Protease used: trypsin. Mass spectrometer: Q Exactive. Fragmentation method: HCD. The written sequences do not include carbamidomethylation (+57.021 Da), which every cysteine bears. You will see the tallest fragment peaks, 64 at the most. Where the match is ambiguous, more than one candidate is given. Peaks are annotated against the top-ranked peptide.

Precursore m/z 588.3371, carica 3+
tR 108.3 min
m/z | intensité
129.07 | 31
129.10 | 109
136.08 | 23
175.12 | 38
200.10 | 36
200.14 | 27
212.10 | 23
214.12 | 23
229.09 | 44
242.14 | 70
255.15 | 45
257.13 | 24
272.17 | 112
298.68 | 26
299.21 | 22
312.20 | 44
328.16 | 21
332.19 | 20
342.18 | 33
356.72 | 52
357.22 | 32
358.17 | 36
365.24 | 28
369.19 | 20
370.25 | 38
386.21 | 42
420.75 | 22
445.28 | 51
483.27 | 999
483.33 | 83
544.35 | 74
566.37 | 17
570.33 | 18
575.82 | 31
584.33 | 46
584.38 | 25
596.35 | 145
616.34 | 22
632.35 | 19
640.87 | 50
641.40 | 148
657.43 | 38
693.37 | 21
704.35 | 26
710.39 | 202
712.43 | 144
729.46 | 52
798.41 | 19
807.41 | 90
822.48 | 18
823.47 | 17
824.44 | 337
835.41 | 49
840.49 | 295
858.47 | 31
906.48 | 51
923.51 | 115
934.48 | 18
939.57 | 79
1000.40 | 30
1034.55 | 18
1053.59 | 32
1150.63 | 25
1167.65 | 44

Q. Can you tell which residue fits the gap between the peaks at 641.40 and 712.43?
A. Between the peaks lies a gap of 71.03, matching alanine (A), for which the residue mass is 71.04.

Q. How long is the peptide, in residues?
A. Peptide length = 17 residues.

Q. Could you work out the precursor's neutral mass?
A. 1761.989 Da; that is (m/z − 1.00728) times 3.

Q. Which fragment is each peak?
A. 175.12 is y(1) +R | 272.17 is y(2) +P | 386.21 is y(3) +N | 483.27 is y(4) +P | 242.14 is y(4)++ | 596.35 is y(5) +L | 298.68 is y(5)++ | 710.39 is y(6) +N | 824.44 is y(7) +N | 923.51 is y(8) +V | 299.21 is b(3) +KVA | 370.25 is b(4) +A | 483.33 is b(5) +L | 641.40 is b(7) +TG | 712.43 is b(8) +A | 356.72 is b(8)++ | 840.49 is b(9) +Q | 420.75 is b(9)++ | 939.57 is b(10) +V | 1167.65 is b(12) +NN | 584.33 is b(12)++ | 640.87 is b(13)++ +L | 255.15 is y(2)-NH3 | 369.19 is y(3)-NH3 | 693.37 is y(6)-NH3 | 807.41 is y(7)-NH3 | 906.48 is y(8)-NH3 | 1034.55 is y(9)-NH3 | 566.37 is b(6)-H2O | 312.20 is b(7)-H2O++ | 822.48 is b(9)-H2O | 823.47 is b(9)-NH3 | 1150.63 is b(12)-NH3 | 575.82 is b(12)-NH3++ | 632.35 is b(13)-NH3++ | 129.07 is int GA | 200.10 is int AQ | 212.10 is int PN | 214.12 is int VN | 229.09 is int NN | 257.13 is int GAQ | 328.16 is int VNN | 342.18 is int QVN | 358.17 is int TGAQ

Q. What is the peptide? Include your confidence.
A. KVAALTGAQVNNLPNPR - 99%